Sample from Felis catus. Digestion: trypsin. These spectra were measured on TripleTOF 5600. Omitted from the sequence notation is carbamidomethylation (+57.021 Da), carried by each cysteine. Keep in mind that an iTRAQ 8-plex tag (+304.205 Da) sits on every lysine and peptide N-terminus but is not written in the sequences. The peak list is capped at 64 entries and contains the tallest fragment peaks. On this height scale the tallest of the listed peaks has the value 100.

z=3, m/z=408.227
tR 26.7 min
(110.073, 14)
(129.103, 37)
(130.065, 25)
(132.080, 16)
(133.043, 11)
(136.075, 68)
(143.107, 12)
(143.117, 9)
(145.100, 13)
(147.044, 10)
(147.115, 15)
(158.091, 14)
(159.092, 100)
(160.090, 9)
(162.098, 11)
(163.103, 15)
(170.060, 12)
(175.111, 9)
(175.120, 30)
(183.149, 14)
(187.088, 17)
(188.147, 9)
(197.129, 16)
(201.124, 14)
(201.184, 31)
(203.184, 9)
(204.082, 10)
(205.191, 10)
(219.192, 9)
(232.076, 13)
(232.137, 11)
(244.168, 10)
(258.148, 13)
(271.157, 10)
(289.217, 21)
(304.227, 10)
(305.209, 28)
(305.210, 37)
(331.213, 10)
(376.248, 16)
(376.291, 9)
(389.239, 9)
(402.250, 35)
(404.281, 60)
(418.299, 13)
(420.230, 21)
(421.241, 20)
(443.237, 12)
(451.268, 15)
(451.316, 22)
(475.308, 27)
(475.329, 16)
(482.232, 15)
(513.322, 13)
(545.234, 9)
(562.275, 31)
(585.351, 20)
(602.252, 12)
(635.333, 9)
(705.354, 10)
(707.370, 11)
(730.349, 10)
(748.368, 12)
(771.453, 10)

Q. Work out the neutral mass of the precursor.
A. Multiplying (m/z − 1.00728) by 3 gives a neutral mass of 1221.659 Da.

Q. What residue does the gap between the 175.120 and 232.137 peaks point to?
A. Subtraction gives 57.017, which matches the residue mass of glycine (G) (57.021).

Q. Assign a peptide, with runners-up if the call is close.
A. {"VAWCAVGR": "99%"}

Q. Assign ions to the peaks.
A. y1 (175.12) | y2 (232.14) | y3 (331.21) | y4 (402.25) | y5 (562.28) | y6 (748.37) | b1 (404.28) | b2 (475.33) | y1-17 (158.09) | a1 (376.29) | immonium C(cam) (133.04) | immonium W (159.09)

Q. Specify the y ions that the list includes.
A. y1, y2, y3, y4, y5 and y6.

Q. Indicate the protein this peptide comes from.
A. Lactotransferrin (LTF, A0ABI7ZHK1), residues 364 to 371.

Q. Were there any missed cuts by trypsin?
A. No missed cleavages.